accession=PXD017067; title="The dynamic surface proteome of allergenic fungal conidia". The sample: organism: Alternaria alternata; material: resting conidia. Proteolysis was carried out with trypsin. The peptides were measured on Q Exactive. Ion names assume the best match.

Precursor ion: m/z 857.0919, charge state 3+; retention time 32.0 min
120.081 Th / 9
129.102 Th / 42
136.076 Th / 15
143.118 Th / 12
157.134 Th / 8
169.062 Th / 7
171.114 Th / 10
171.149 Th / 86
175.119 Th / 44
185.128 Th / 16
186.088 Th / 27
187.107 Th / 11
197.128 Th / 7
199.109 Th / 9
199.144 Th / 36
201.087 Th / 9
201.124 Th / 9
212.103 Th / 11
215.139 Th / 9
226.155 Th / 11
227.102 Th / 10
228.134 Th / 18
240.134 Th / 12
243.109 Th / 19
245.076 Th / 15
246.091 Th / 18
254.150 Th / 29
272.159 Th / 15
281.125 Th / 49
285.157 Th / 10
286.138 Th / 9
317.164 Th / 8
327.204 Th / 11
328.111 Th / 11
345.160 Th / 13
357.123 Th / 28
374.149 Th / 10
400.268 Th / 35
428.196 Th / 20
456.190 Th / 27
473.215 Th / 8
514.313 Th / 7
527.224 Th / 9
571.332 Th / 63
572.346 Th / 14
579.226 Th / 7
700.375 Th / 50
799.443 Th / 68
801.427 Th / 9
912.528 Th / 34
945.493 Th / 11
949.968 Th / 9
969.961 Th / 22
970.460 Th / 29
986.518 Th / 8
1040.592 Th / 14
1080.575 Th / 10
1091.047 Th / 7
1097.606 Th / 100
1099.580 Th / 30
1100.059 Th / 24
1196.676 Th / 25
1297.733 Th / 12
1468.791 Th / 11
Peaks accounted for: 175.119 [y1], 400.268 [y3], 514.313 [y4], 571.332 [y5], 700.375 [y6], 799.443 [y7], 912.528 [y8], 1040.592 [y9], 1097.606 [y10], 1196.676 [y11], 1297.733 [y12], 1468.791 [y14], 949.968 [y18²⁺], 199.144 [b2], 327.204 [b3], 1080.575 [y10-NH3], 171.149 [a2], 143.118 [int. VA-CO], 171.114 [int. VA], 186.088 [int. QG], 201.124 [int. TV], 212.103 [int. NP], 226.155 [int. PK], 228.134 [int. VQ], 243.109 [int. QGG], 245.076 [int. DE], 246.091 [int. GGM], 285.157 [int. VQG], 286.138 [int. VAD], 345.160 [int. GGMV], 374.149 [int. QGGM]
Suggested sequence: VVQGGMVADEDGNTVGQIVEGNPKR (99%)
Modified residues: none | Molecular formula: C106H177N33O39S | Theoretical neutral mass: 2568.2602 Da | Precursor error: -2.5 ppm | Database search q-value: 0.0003 | Measured neutral mass: 2568.254 Da